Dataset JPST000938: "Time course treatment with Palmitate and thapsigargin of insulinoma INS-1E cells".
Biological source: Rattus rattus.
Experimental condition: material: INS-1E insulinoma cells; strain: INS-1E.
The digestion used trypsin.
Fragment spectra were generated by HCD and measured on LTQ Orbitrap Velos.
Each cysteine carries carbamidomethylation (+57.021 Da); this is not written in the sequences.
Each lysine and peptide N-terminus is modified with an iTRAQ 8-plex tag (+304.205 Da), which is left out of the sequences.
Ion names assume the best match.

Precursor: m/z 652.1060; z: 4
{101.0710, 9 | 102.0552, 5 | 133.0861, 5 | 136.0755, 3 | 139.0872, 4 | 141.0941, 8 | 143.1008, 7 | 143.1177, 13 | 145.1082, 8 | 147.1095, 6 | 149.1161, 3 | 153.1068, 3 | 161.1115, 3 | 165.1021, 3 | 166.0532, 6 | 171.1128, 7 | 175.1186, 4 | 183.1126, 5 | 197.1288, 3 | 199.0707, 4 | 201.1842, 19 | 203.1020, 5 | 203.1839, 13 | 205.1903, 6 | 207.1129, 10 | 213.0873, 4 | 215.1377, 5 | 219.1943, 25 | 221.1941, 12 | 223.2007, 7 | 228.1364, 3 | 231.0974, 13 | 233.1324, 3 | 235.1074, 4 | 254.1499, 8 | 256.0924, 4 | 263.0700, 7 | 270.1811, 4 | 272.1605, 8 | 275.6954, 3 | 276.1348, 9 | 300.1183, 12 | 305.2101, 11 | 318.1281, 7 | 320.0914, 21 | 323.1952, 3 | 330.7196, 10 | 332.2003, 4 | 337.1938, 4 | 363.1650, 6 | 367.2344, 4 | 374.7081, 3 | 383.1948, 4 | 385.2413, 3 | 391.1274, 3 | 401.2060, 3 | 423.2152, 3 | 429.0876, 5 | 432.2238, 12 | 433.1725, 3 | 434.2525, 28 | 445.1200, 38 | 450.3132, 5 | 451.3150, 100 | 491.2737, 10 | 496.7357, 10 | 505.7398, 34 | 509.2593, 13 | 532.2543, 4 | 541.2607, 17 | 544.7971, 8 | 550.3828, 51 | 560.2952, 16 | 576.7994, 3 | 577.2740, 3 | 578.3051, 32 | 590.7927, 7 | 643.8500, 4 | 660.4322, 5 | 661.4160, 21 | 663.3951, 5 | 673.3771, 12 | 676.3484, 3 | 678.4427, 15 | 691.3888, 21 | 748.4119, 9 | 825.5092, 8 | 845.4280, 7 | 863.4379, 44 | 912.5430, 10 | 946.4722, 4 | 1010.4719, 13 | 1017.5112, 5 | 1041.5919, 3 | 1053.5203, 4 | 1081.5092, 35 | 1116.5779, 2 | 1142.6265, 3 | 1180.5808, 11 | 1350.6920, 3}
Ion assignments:
* 451.3150 = y1
* 550.3828 = y2
* 275.6954 = y2 2+
* 678.4427 = y3
* 825.5092 = y4
* 912.5430 = y5
* 1041.5919 = y6
* 1142.6265 = y7
* 434.2525 = b1
* 491.2737 = b2
* 578.3051 = b3
* 691.3888 = b4
* 748.4119 = b5
* 863.4379 = b6
* 1010.4719 = b7
* 1081.5092 = b8
* 1180.5808 = b9
* 1350.6920 = b11
* 660.4322 = y3-H2O
* 661.4160 = y3-NH3
* 560.2952 = b3-H2O
* 673.3771 = b4-H2O
* 845.4280 = b6-H2O
* 946.4722 = b7-CH4SO
* 1017.5112 = b8-CH4SO
* 1116.5779 = b9-CH4SO
* 663.3951 = a4
* 1053.5203 = a8
* 143.1177 = int. IG-CO
* 171.1128 = int. IG
* 197.1288 = int. IT-H2O
* 203.1020 = int. TE-CO
* 207.1129 = int. SF-CO
* 213.0873 = int. TE-H2O
* 215.1377 = int. IT
* 228.1364 = int. QV
* 231.0974 = int. TE
* 235.1074 = int. SF
* 254.1499 = int. GIT-H2O
* 263.0700 = int. DM[Oxidation]
* 270.1811 = int. VLG
* 272.1605 = int. GIT
* 276.1348 = int. FQ
* 300.1183 = int. TES-H2O
* 318.1281 = int. TES
* 320.0914 = int. GDM[Oxidation]
* 363.1650 = int. SFQ
* 385.2413 = int. LGIT
* 391.1274 = int. GDM[Oxidation]A
* 401.2060 = int. GITE
* 433.1725 = int. IGDM[Oxidation]
* 101.0710 = immonium Q
* 102.0552 = immonium E
* 305.2101 = cleaved tag
Top hit: EGSIGDM[Oxidation]AVLGITESFQVK (0.99)
Modifications: oxidation on M7
Formula: C100[13C]14H189N27[15N]2O37S
Precursor mass error: +0.7 ppm
Matched intensity: 65%
Bonds covered: 17 of 18
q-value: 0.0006
From protein: T-complex protein 1 subunit beta (Cct2, Q5XIM9)
Position in protein: 482-500
Observed mass: 2604.395 Da
Stretches of unproven order: L10-G11